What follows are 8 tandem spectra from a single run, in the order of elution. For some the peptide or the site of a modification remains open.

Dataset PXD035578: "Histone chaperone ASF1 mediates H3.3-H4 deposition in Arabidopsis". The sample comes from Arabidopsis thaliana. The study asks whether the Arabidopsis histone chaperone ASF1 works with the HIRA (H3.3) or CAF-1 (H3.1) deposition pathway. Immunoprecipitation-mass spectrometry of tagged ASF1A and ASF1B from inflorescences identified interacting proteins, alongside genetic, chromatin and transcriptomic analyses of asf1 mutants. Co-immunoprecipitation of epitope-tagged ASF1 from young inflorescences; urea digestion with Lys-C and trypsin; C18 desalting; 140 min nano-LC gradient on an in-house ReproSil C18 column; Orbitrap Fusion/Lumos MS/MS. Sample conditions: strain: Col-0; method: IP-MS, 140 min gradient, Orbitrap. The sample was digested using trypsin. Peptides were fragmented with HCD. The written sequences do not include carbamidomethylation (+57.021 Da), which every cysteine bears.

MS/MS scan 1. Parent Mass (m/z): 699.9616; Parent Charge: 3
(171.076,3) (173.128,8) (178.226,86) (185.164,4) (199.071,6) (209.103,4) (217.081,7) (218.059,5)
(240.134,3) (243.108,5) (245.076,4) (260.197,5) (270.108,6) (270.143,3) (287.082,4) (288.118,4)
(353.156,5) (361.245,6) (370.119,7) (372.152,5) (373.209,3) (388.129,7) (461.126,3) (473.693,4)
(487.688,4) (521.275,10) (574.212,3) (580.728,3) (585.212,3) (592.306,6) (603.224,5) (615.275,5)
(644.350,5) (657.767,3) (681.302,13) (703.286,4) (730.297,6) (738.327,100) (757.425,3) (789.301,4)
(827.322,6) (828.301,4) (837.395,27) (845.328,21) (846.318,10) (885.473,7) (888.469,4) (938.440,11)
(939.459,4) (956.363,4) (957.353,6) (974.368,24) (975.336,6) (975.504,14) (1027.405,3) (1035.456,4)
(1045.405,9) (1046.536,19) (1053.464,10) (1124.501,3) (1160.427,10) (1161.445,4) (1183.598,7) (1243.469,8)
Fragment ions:
260.197  y2 +LK
361.245  y3 +T
521.275  y4 +C
681.302  y5 +C
738.327  y6 +G
837.395  y7 +V
938.440  y8 +T
1053.464  y9 +D
1124.501  y10 +A
243.108  b3 +AGN
372.152  b4 +E
615.275  b6 +KD
730.297  b7 +D
845.328  b8 +D
974.368  b9 +E
487.688  b9++
1045.405  b10 +A
1160.427  b11 +D
580.728  b11++
789.301  b15++
1035.456  y9-H2O
827.322  b8-H2O
828.301  b8-NH3
956.363  b9-H2O
957.353  b9-NH3
1027.405  b10-H2O
1243.469  b12-H2O
199.071  DT-H2O internal
217.081  DT internal
218.059  GC internal
245.076  DE internal
270.108  ADT-H2O internal
288.118  ADT internal
Suggested sequence: AGNEKDDDEADTVGCCTLK
Reliability: almost certain
Alternatives: none found
Modified residues: only the fixed ones
Elemental formula: C81H132N24O37S2
Explained intensity: 58%

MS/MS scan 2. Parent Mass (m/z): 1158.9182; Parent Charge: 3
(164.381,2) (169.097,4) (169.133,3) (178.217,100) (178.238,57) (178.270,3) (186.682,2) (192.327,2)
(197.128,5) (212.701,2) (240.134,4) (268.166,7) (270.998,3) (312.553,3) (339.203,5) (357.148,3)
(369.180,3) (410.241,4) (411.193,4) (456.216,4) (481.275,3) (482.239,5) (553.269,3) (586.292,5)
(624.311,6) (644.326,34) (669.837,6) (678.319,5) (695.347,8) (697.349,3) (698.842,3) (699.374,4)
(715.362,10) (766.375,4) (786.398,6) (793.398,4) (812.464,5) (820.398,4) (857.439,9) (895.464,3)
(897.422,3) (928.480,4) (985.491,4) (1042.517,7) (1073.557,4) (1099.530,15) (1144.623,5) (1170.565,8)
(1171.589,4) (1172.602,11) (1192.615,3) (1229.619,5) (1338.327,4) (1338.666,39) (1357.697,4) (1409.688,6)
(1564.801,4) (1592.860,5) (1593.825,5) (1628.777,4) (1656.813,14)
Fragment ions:
644.326  y6
715.362  y7 +A
786.398  y8 +A
857.439  y9 +A
928.480  y10 +A
985.491  y11 +G
1042.517  y12 +G
1099.530  y13 +G
1170.565  y14 +A
1338.666  y16 +PA
669.837  y16++
1409.688  y17 +A
586.292  b5
699.374  b6 +L
812.464  b7 +I
1073.557  b9 +M(ox)N
1172.602  b10 +V
1229.619  b11 +G
1357.697  b13 +AG
793.398  b17++
1656.813  b18 +A
697.349  y7-H2O
1192.615  y31-H2O++
1593.825  y38-H2O++
698.842  b14-H2O++
820.398  b18-NH3++
1144.623  a10
169.097  AP internal
169.133  PV-CO internal
197.128  PV internal
240.134  AAP internal
268.166  APV internal
339.203  APVA internal
369.180  PAAE internal
410.241  PVAAA internal
481.275  PVAAAA internal
Suggested sequence: RNVTDLIM(ox)NVGAGGGGGAPVAAAAPAAGGGAAAAPAAEEK
Reliability: almost certain
Alternatives: none found
Modified residues: oxidation on M8
Elemental formula: C145H240N46O51S
Explained intensity: 52%

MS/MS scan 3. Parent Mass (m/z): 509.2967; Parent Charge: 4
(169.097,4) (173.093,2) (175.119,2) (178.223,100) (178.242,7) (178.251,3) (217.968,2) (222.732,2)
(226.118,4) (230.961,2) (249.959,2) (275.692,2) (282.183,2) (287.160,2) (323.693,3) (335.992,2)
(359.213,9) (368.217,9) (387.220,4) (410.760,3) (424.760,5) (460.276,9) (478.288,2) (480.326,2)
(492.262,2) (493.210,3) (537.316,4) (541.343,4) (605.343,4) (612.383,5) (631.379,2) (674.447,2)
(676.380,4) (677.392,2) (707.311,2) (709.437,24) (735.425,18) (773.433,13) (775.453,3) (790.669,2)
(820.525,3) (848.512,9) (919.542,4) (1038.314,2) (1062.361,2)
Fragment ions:
175.119  y1 +R
492.262  y4 +VM(ox)A
605.343  y5 +L
676.380  y6 +A
773.433  y7 +P
387.220  y7++
478.288  b4
735.425  b7 +VSA
368.217  b7++
848.512  b8 +I
424.760  b8++
919.542  b9 +A
460.276  b9++
541.343  y5-CH4SO
612.383  y6-CH4SO
709.437  y7-CH4SO
323.693  b6-H2O++
359.213  b7-H2O++
537.316  b11-H2O++
282.183  PAL internal
Suggested sequence: RHAIVSAIAATAVPALVM(ox)AR
Reliability: highly likely
Alternatives: none found
Modified residues: oxidation on M18
Elemental formula: C89H156N28O24S
Explained intensity: 46%

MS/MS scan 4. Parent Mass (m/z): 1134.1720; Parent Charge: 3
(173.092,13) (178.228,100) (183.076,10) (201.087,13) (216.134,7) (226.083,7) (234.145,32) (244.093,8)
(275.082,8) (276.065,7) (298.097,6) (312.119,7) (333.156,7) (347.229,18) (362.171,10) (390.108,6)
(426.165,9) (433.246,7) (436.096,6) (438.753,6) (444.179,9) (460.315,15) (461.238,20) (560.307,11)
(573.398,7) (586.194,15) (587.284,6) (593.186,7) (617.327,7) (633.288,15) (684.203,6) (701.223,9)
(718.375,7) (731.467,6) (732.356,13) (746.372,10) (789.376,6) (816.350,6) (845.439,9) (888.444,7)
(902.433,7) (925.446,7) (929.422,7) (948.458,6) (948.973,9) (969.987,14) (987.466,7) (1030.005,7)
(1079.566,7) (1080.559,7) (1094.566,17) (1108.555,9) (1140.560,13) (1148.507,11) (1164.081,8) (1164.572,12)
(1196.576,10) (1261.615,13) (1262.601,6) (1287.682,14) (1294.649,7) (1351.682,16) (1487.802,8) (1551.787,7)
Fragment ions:
234.145  y2 +SK
347.229  y3 +I
460.315  y4 +L
573.398  y5 +L
731.467  y7 +GT
1079.566  y11
1351.682  y15
1551.787  y17 +SL
1140.560  y23++
201.087  b2 +EA
444.179  b4 +EN
216.134  y2-H2O
1487.802  y17-CH4SO
1030.005  y21-NH3++
1108.555  y23-CH4SO++
183.076  b2-H2O
312.119  b3-H2O
426.165  b4-H2O
586.194  b5-H2O
701.223  b6-H2O
173.092  a2
333.156  QGF internal
390.108  NCD internal
436.096  CDC internal
Suggested sequence: EAENCDCLQGFQVCHSLGGGTGSGM(ox)GTLLISK at M+1
Reliability: more likely than not
Alternatives: EAEDCDCLQGFQVCHSLGGGTGSGM(ox)GTLLISK - less likely
Another sequence also explains some of the peaks.

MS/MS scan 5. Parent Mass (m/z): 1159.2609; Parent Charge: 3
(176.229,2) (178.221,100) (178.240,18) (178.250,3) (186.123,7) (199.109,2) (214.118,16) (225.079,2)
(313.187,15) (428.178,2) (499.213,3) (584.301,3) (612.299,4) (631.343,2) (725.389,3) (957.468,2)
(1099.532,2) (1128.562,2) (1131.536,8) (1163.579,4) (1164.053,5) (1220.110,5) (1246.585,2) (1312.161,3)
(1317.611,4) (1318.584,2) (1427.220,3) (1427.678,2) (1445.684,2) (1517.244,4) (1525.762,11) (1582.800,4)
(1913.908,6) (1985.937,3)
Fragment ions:
631.343  y6
1131.536  y11
1246.585  y12 +D
1317.611  y13 +A
1445.684  y14 +K
1913.908  y18
957.468  y18++
1099.532  y22++
1163.579  y24++ +AG
1220.110  y25++ +I
1312.161  y27++ +AI
1525.762  y32++
214.118  b2 +NV
313.187  b3 +V
1427.678  y14-H2O
1517.244  y32-NH3++
186.123  a2
428.178  PTGGD internal
499.213  PTGGDA internal
Suggested sequence: NVVLPTGGDAIIAGAAAAPEEIKADAENGEAGEARK
Reliability: highly likely
Alternatives: none found
Modified residues: none
Elemental formula: C147H243N43O54
Explained intensity: 39%

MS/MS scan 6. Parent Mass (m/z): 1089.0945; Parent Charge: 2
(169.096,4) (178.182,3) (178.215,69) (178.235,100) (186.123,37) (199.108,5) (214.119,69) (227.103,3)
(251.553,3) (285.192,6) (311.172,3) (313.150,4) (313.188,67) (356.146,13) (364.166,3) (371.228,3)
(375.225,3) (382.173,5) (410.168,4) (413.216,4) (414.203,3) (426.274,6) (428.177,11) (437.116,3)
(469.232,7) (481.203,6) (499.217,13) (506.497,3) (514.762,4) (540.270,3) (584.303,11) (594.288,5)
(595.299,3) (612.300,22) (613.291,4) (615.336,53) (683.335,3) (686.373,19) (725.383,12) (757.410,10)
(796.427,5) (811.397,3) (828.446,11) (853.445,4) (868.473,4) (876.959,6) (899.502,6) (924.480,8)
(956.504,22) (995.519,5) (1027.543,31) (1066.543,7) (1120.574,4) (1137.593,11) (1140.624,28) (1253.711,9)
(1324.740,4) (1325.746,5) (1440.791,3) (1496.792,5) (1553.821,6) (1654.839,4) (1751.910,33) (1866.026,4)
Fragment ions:
615.336  y5
686.373  y6 +A
757.410  y7 +A
828.446  y8 +A
956.504  y10 +GA
1027.543  y11 +A
1140.624  y12 +I
1253.711  y13 +I
1324.740  y14 +A
1496.792  y16 +GD
1553.821  y17 +G
1751.910  y19 +PT
214.119  b2 +NV
313.188  b3 +V
426.274  b4 +L
853.445  b9
924.480  b10 +A
371.228  y3-H2O
186.123  a2
285.192  a3
169.096  AP internal
199.108  PT internal
227.103  PE internal
311.172  AAAP internal
313.150  PTGG internal
356.146  PEE internal
428.177  PTGGD internal
469.232  PEEI internal
499.217  PTGGDA internal
1325.746  y14 iso1
Suggested sequence: NVVLPTGGDAIIAGAAAAPEEIK
Reliability: almost certain
Alternatives: none found
Modified residues: none
Elemental formula: C96H161N25O32
Explained intensity: 60%

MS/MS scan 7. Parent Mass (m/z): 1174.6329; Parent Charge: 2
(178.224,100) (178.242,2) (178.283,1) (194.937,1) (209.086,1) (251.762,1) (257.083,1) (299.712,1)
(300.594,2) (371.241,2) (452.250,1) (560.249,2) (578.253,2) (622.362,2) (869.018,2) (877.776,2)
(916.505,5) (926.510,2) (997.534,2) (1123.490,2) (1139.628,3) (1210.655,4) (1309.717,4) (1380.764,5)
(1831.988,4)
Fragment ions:
371.241  y3 +VPR
926.510  y9
997.534  y10 +A
1139.628  y12 +AA
1210.655  y13 +A
1309.717  y14 +V
1380.764  y15 +A
1831.988  y20
916.505  y20++
Suggested sequence: IAGSSTPPASVAVAAAAAAQGLDVPR
Reliability: highly likely
Alternatives: none found
Modified residues: none
Elemental formula: C101H170N30O34
Explained intensity: 19%

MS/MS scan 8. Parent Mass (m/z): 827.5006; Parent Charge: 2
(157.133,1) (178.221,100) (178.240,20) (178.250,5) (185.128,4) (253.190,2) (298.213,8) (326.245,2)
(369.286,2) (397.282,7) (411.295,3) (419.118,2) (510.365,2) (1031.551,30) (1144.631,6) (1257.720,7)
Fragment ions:
1031.551  y8
1144.631  y9 +I
1257.720  y10 +L
185.128  b2 +AL
298.213  b3 +L
397.282  b4 +V
510.365  b5 +L
157.133  a2
369.286  a4
326.245  LLV internal
Suggested sequence: ALLVLIPEELQFIR
Reliability: highly likely
Alternatives: none found
Modified residues: none
Elemental formula: C79H132N18O20
Explained intensity: 35%